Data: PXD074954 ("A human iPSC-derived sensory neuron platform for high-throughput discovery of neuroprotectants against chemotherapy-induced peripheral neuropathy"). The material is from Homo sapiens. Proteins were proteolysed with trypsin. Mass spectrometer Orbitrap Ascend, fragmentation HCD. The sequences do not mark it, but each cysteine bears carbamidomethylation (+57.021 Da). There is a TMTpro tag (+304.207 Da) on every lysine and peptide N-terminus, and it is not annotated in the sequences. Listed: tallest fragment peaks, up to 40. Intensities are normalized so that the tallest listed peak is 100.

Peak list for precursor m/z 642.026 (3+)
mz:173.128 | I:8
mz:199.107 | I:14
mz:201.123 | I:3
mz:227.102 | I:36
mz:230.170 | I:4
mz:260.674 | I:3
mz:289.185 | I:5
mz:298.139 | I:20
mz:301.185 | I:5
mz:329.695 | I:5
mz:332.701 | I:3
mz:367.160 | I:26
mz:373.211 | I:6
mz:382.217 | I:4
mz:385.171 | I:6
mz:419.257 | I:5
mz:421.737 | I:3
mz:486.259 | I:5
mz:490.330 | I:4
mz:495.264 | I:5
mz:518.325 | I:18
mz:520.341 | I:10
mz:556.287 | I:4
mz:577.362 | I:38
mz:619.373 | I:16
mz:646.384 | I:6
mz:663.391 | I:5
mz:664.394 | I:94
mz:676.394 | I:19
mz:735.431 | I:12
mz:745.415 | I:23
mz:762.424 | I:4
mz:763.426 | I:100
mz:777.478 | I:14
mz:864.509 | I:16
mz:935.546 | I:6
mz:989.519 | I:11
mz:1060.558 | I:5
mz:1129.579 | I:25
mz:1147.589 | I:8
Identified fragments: 520.341 [y2], 260.674 [y2(2+)], 577.362 [y3], 289.185 [y3(2+)], 664.394 [y4], 332.701 [y4(2+)], 777.478 [y5], 864.509 [y6], 935.546 [y7], 419.257 [b2], 518.325 [b3], 619.373 [b4], 676.394 [b5], 763.426 [b6], 989.519 [b8], 1060.558 [b9], 1147.589 [b10], 646.384 [y4-H2O], 745.415 [b6-H2O], 1129.579 [b10-H2O], 490.330 [a3], 735.431 [a6], 173.128 [internal VT-CO], 199.107 [internal PE-CO], 201.123 [internal VT], 227.102 [internal PE], 298.139 [internal PEA], 385.171 [internal SPEA]
First choice: GGVTGSPEASISGS(-18.01)K (90%)
Formula: C70[13C]14H140N18[15N]4O28; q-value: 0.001; Protein match: Neuroblast differentiation-associated protein AHNAK (AHNAK, Q09666); Protein positions: 5726-5740